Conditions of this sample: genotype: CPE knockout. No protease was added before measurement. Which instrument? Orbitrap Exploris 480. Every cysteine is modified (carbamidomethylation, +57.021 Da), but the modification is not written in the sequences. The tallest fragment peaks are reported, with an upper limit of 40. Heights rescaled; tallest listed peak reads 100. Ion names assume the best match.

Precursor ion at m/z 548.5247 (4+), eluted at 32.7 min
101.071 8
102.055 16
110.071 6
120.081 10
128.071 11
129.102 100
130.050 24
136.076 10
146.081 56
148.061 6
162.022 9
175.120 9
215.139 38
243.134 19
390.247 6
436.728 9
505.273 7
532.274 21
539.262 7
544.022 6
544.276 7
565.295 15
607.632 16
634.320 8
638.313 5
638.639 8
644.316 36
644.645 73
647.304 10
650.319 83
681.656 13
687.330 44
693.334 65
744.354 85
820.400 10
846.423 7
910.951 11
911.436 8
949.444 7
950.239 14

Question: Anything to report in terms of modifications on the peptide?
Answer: No, there is none to report.

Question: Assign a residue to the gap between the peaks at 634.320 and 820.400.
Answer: The difference is 186.080, which corresponds to tryptophan (W), residue mass 186.079.

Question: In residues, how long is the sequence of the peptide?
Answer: It contains 17 residues.

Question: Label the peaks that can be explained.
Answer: y15^3 = 650.319, y16^3 = 693.334, a2 = 215.139, b2 = 243.134, imm E = 102.055, y14^3 = 607.632, y14^2 = 910.951, y6 = 820.400, y1 = 175.120, imm Q = 101.071, y5 = 634.320, y7 = 949.444, y4 = 505.273, precursor-18^4 isotope = 544.276, y13^2 = 846.423, precursor-18^4 = 544.022, y3 = 390.247

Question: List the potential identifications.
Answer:
1. LEQEEERLSKEWEDSKR (99%)